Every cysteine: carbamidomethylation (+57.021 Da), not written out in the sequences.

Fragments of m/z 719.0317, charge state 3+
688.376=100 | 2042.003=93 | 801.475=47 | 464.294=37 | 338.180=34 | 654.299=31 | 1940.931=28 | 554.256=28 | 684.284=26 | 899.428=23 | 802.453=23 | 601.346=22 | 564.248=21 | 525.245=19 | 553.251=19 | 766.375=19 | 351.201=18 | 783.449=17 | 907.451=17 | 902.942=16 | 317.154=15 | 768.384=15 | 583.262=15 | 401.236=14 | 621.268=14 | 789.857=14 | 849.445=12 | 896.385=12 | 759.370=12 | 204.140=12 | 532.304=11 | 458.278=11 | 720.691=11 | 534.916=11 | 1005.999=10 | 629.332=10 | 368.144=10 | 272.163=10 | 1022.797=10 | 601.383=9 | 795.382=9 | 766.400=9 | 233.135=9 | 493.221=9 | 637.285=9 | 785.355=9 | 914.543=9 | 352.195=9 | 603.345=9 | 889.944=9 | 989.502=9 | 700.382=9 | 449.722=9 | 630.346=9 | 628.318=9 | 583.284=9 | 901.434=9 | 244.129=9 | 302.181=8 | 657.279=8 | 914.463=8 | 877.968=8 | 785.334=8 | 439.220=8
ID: no reliable match
Observed mass: 2154.073 Da

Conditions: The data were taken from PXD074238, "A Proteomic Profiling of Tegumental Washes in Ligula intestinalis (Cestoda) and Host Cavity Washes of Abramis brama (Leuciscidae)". Sample details: extract: PBS wash with protease inhibitors. The proteins underwent trypsin digestion. Which instrument? timsTOF Pro.